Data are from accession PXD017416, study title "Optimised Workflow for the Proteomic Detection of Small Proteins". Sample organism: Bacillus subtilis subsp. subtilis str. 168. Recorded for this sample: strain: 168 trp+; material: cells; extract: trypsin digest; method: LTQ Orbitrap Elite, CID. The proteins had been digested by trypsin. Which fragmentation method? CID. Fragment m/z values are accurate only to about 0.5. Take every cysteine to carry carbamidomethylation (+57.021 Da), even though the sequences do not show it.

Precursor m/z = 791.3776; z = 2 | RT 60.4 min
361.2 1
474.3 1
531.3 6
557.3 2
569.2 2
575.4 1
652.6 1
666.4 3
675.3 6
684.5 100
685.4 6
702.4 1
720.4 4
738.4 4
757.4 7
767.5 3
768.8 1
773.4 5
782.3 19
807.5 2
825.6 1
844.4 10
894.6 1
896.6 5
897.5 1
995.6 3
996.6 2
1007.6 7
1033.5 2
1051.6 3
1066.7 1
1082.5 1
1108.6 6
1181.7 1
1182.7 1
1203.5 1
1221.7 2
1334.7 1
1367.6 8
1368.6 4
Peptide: TMQLTYSPEPGETK [0.50]; else TMQITYSPEPGETK [0.50]
Annotation, taking the likeliest candidate:
- b4, 474.3
- y5, 531.3
- b5, 575.4
- y12-H2O++, 666.4
- y12++, 675.3
- b6-H2O, 720.4
- b6, 738.4
- y7, 757.4
- precursor-H2O++, 782.3
- y8, 844.4
- y9, 1007.6
- b9-H2O, 1033.5
- b9, 1051.6
- y10, 1108.6
- b12, 1334.7